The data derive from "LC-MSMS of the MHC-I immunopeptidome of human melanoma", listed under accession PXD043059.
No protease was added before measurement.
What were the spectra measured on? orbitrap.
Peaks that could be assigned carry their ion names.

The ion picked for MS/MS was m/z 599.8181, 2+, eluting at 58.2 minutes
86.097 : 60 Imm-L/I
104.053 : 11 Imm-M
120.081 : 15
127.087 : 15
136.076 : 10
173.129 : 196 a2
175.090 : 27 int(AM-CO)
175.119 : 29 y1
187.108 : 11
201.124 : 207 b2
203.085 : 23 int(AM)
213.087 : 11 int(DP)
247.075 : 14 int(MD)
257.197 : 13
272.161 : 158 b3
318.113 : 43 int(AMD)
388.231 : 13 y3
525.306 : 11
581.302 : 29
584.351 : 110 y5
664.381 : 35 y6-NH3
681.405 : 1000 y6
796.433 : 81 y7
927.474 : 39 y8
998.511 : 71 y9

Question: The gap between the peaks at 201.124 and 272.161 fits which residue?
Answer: With a residue mass of 71.037, alanine (A) matches the gap of 71.037.

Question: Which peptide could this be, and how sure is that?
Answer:
- SLAMDPPVVNR | 0.99

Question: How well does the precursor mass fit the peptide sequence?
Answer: Theoretical m/z 599.8161; mass error +3.4 ppm.